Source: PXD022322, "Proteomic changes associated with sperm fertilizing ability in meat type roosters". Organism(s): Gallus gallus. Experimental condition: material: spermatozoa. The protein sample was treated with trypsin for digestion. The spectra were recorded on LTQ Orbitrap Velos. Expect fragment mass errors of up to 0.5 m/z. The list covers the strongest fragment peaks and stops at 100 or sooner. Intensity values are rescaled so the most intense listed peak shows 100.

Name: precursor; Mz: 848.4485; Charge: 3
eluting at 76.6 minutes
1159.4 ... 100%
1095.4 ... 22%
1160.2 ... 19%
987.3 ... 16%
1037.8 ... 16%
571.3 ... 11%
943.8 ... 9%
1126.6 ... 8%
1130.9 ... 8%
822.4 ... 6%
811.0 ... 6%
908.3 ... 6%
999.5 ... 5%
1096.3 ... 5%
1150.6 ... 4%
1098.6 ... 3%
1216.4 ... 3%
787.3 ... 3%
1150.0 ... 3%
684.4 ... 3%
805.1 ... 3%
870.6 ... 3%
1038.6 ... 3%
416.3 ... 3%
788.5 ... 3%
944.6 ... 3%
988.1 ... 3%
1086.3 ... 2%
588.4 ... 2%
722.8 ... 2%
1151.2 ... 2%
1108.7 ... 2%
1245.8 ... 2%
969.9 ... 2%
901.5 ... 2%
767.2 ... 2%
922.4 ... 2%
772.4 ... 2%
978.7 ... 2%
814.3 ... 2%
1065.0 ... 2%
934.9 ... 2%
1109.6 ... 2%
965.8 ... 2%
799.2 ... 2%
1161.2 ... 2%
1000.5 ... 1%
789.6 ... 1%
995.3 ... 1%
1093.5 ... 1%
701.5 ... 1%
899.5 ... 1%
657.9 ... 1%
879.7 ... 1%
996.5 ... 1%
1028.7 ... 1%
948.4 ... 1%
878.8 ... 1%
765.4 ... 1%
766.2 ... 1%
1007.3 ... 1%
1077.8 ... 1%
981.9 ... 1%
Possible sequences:
1. ILGADTSAELEETGRVLSIGDGIAR | confident
Modified residues: none
Elemental formula: C107H183N31O40
Precursor error: -0.1 ppm
Intensity explained: 61%
Precursor neutral mass: 2542.324 Da
Order taken from the database: E9-L10, E11-V16, S18-I19, G20-D21, G22-R25
Annotation:
mz,ion
416.3,y4
588.4,y6
788.5,y8
901.5,y9
787.3,y15++
908.3,y17++
943.8,y18++
987.3,y19++
1037.8,y20++
1095.4,y21++
1130.9,y22++
1159.4,y23++
571.3,b6
684.4,y7-NH3
789.6,y8 iso1